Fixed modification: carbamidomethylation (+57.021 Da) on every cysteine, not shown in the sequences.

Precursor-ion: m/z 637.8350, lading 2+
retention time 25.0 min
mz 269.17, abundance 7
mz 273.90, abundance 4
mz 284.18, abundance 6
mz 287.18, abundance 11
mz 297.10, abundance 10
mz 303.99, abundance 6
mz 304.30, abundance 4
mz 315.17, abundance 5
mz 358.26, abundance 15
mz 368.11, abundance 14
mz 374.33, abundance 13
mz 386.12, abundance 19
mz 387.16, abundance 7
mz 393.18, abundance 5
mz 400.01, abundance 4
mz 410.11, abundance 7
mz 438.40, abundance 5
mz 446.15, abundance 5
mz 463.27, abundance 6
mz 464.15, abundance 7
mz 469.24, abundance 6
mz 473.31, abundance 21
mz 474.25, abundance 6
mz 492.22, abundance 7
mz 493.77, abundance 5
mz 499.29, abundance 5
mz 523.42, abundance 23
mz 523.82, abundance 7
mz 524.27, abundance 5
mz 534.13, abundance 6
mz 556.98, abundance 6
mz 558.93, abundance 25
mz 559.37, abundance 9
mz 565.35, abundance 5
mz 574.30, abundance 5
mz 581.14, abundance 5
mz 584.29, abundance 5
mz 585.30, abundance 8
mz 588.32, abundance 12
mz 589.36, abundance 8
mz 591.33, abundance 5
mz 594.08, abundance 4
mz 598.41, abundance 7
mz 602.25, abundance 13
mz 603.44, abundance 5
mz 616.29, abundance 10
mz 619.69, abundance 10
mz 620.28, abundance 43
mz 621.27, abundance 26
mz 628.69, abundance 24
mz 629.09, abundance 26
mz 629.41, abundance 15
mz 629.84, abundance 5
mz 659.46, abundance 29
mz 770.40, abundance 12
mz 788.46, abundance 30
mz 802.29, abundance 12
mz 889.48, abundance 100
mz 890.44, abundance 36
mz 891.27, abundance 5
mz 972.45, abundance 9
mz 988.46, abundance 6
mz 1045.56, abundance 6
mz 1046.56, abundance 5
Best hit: ASAGVTEADVAKR
Confidence: 99%
Alternative assignments: none found
Elemental formula: C52H91N17O20
Error: -5.6 ppm
Protein: Glycine cleavage system P protein (AB1Y20_017002, A0AB34I7M3)
Residues: 834-846
Species: Prymnesium parvum
Measured neutral mass: 1273.655 Da
Order not fixed by the main ion series: K12-R13
Peak annotations: 269.17 = b4-H2O, 287.18 = b4, 358.26 = a5, 368.11 = b5-H2O, 374.33 = y3, 386.12 = b5, 469.24 = b6-H2O, 473.31 = y4, 474.25 = y4 13C, 523.42 = y10++, 558.93 = y11++, 588.32 = y5, 602.25 = y12++, 616.29 = b7, 629.09 = prec-H2O++, 659.46 = y6, 770.40 = y7-H2O, 788.46 = y7, 802.29 = b9, 889.48 = y8, 890.44 = y8 13C, 972.45 = b11, 988.46 = y9, 1045.56 = y10, 1046.56 = y10 13C

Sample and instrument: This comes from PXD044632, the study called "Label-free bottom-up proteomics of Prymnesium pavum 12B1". The sample analysed here came from Prymnesium parvum. Peptides were generated by digestion with trypsin. Spectra were recorded on Orbitrap Fusion using CID fragmentation. Low-resolution MS/MS; allow 0.5 m/z on fragment masses.